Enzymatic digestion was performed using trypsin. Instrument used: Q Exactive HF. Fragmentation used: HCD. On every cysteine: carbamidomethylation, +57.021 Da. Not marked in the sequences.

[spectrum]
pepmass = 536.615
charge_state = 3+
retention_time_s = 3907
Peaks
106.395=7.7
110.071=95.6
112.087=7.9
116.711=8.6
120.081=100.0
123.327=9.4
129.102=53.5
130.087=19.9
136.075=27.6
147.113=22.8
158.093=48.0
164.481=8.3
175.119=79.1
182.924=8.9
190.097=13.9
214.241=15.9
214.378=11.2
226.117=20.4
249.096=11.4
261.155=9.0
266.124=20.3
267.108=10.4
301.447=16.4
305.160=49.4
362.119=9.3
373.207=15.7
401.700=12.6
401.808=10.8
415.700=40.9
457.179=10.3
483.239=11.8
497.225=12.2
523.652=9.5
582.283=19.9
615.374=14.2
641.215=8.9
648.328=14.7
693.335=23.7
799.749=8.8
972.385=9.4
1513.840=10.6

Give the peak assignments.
{"y1 +K": 147.113, "y2 +N": 261.155, "y6": 615.374, "b2 +HQ": 266.124, "b6": 693.335, "b7^2+ +H": 415.700, "b8^2+ +Y": 497.225, "b10^2+ +LG": 582.283, "y1-H2O": 129.102, "y1-NH3": 130.087, "b2-NH3": 249.096, "immonium H": 110.071, "immonium Y": 136.075}

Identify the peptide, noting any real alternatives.
HQAQIDHYLGLANK (prob. 99%)

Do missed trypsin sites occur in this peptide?
It has none.

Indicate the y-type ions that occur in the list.
y1, y2 and y6.

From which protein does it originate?
Reticulon (RTN4, A0A8D1UIZ3), residues 1165 to 1178.

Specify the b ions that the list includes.
b2, b6, b7, b8 and b10.